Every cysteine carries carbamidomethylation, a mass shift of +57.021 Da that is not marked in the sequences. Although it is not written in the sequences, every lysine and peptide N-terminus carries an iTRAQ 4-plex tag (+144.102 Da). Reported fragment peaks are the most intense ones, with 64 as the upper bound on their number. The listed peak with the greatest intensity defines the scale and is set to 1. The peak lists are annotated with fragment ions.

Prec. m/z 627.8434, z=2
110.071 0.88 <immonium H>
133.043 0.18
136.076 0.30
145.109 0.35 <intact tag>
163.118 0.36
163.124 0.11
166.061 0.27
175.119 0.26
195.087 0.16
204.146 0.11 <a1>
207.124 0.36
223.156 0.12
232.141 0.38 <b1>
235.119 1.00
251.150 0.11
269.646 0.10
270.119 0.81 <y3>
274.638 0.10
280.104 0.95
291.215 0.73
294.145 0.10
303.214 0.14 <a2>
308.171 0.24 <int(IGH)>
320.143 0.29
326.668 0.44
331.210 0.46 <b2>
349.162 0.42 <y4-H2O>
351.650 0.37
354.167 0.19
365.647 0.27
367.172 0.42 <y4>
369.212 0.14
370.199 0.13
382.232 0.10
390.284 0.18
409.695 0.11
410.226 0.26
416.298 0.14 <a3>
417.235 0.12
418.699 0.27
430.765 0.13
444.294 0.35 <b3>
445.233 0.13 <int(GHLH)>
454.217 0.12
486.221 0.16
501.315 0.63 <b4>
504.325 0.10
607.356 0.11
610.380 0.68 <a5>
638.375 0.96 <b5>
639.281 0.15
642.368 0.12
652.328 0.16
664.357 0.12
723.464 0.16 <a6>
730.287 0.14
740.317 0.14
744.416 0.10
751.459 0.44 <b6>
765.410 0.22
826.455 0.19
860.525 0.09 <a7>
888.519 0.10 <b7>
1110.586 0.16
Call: SVIGHLHPHGG 99%
Molecular formula: C53[13C]3H87N18[15N]O14
Cleavages seen: 8 of 10
From protein: Isocitrate dehydrogenase [NAD] subunit, mitochondrial (Idh3b, Q91VA7)
Precursor neutral mass: 1253.672 Da
Stretches of unproven order: H9-G11

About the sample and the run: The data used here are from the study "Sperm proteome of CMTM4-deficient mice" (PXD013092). The material is from Mus musculus. Recorded for this sample: material: sperm; itraq mix: Cmtm4 knockout and wild type. Enzymatic digestion was performed using trypsin. Acquired on Q Exactive.